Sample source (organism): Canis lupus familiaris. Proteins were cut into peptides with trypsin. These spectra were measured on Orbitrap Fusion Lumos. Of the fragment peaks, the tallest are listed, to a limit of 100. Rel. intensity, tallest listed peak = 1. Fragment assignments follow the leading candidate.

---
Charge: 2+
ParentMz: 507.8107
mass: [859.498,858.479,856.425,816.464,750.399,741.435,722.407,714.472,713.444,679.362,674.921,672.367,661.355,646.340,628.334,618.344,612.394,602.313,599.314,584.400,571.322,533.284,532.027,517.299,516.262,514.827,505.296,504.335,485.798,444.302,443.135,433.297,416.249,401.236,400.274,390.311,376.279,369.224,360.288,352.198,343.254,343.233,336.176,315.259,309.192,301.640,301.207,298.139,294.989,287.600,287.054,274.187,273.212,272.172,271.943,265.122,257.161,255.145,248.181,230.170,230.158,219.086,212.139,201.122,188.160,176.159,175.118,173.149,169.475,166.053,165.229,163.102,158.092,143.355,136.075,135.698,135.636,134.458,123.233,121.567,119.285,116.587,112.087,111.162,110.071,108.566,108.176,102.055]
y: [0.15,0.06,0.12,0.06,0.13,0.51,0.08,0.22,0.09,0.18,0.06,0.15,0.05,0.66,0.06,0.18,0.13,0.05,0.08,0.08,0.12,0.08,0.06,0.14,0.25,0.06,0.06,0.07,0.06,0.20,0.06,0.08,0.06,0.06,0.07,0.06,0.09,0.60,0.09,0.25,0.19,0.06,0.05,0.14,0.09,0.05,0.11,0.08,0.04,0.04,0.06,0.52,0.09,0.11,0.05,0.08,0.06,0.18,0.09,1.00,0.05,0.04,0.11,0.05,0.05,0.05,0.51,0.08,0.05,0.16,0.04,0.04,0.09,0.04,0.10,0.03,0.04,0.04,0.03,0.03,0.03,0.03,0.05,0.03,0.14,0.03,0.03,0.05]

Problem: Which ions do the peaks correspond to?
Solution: [(175.12, "y1"), (274.19, "y2"), (571.32, "y5"), (672.37, "y6"), (343.25, "b1"), (444.30, "b2"), (612.39, "b4"), (741.44, "b5"), (158.09, "y1-NH3"), (257.16, "y2-NH3"), (315.26, "a1"), (584.40, "a4"), (713.44, "a5"), (298.14, "internal PAE"), (102.06, "imm. E"), (112.09, "imm. R-NH3"), (230.17, "tag ion")]

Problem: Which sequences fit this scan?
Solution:
- (+229.16)-LTPAEVR - high

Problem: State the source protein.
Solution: Conserved oligomeric Golgi complex subunit 4 (COG4, A0A8C0REW2), residues 763 to 769.

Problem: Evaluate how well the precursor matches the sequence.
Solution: The deviation from the calculated m/z of 507.8109 is -0.4 ppm.

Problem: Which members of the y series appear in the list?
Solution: y1, y2, y5 and y6.